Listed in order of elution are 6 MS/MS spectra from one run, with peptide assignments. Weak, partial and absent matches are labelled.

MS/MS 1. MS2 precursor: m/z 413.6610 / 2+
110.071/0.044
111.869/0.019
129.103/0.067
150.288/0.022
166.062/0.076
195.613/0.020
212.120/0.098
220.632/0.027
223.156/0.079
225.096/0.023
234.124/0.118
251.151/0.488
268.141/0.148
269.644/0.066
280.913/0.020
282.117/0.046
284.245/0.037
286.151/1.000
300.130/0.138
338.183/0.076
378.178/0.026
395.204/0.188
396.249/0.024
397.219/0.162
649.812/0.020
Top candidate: no peptide assigned

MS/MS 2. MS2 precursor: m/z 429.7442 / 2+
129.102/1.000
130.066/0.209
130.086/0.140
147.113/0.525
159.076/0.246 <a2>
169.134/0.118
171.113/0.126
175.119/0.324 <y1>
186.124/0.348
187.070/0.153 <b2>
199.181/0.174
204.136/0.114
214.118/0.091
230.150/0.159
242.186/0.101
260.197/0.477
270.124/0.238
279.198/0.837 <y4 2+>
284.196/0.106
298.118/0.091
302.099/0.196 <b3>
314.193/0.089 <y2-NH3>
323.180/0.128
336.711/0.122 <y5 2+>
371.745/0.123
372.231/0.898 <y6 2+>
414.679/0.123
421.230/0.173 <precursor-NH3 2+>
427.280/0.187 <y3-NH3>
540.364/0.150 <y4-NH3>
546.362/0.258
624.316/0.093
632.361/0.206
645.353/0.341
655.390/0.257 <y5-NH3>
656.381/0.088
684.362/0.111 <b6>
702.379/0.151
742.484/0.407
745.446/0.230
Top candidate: DADLIRR
Confidence: 0.35
Lower-ranked matches: DADLLRR 0.35; another sequence or form 0.30
I/L variants: identical fragment masses.

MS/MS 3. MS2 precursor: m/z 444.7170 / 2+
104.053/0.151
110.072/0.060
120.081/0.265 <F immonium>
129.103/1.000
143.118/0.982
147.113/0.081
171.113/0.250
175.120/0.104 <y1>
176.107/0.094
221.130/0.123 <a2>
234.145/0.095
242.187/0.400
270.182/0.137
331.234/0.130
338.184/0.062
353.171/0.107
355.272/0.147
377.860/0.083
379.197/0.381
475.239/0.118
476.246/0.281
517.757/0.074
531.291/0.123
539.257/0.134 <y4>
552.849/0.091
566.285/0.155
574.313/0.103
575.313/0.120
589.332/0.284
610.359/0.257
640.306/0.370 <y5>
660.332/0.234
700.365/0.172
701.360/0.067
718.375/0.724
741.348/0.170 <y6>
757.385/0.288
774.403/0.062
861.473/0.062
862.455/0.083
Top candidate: FTTSYNR
Confidence: 0.85
Lower-ranked matches: MPEEINR 0.05
Another sequence also explains some of the peaks.
Calculated mass: 887.4137 Da
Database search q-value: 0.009
Protein match: Uncharacterized protein (MMP0991, Q6LYK0)
Order taken from the database: S4-N6

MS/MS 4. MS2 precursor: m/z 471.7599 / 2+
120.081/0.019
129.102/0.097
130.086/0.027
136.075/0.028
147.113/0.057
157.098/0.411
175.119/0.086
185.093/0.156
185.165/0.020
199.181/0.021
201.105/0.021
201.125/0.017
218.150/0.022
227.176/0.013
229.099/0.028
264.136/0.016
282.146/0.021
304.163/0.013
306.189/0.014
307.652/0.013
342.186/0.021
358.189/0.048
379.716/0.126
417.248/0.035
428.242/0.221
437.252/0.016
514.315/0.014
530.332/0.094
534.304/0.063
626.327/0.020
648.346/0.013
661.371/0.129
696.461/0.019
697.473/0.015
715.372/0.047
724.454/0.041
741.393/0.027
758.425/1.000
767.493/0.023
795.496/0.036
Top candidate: unidentified

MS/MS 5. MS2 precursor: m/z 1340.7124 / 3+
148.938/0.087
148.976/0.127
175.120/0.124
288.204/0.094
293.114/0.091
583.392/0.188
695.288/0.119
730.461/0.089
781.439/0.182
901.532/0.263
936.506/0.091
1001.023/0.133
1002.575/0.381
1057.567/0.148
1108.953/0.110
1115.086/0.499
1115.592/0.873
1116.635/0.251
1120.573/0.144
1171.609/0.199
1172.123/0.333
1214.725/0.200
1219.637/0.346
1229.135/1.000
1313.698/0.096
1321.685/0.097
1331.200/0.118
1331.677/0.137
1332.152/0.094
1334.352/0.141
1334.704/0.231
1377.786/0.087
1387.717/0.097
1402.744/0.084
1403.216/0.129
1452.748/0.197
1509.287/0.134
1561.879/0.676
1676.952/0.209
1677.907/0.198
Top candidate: no reliable match
Some peaks fit a peptide that may have been co-isolated: YESSIDGLVRVPAKDQLELDIDPSYVITGNFPVVIR (3+), giving 175.120 = y1 | 288.204 = y2 | 293.114 = b2 | 583.392 = y5 | 695.288 = b6 | 730.461 = y6 | 1002.575 = y9 | 1214.725 = y11 | 1219.637 = b11 | 1377.786 = y12 | 1387.717 = b13 | 1561.879 = y14

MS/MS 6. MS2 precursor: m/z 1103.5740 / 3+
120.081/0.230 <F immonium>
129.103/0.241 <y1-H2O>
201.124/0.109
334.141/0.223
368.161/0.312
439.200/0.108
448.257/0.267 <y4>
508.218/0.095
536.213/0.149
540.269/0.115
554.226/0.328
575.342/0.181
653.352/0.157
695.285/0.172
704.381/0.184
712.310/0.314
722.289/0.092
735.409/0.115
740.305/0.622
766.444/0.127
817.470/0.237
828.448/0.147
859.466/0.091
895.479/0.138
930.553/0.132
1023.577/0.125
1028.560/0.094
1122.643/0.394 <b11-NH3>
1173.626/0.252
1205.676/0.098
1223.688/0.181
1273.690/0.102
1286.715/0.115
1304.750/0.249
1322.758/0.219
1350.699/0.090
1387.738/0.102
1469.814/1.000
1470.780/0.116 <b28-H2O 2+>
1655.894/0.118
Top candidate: IVEEAGVKVLTDDAEAAKEAEIAIFFTPFGK
Confidence: 0.30
Lower-ranked matches: IVEEAGVKVITDDAEAAKEAEIAIFFTPFGK 0.30; another sequence or form 0.40
I/L variants: identical fragment masses.

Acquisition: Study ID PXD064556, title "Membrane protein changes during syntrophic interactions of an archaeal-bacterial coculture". Species listed for the study: Nitratidesulfovibrio vulgaris str. Hildenborough and Methanococcus maripaludis S2. Conditions of this sample: treatment: monoculture; material: whole cells; medium: CCMA medium, anaerobic, 37 °C; time: stationary phase. Proteins were subjected to digestion with trypsin. MS instrument: Orbitrap Exploris 480 | fragmentation: HCD.